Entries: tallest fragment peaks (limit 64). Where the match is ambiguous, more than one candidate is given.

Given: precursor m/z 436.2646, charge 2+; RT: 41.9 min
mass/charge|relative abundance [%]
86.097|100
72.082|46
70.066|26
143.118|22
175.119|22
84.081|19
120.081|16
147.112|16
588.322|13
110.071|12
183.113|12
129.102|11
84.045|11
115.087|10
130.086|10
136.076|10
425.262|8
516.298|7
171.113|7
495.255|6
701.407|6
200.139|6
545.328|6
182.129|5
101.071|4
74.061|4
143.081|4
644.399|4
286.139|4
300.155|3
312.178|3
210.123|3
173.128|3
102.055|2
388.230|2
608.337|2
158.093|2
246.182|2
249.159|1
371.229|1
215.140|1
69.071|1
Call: GLLYLHR - 0.60 or GILYLHR - 0.25 or QVVADLVK - 0.05
Assigned peaks (best match): 175.119 [y1], 312.178 [y2], 425.262 [y3], 588.322 [y4], 701.407 [y5], 171.113 [b2], 158.093 [y1-NH3], 143.118 [a2], 86.097 [imm. L/I], 110.071 [imm. H], 136.076 [imm. Y]

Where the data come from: Sample species: Arabidopsis thaliana. Conditions of this sample: strain: Col-0; material: roots; treatment: naphthyl acetic acid; dose: 5 µM; time: 3 days after treatment (17 days growth); medium: 0.3x Murashige and Skoog, 1% sucrose, liquid; extract: anti-GFP co-immunoprecipitation of crosslinked microsomes. The peptides result from digestion with trypsin. Mass spectrometer used: Q Exactive.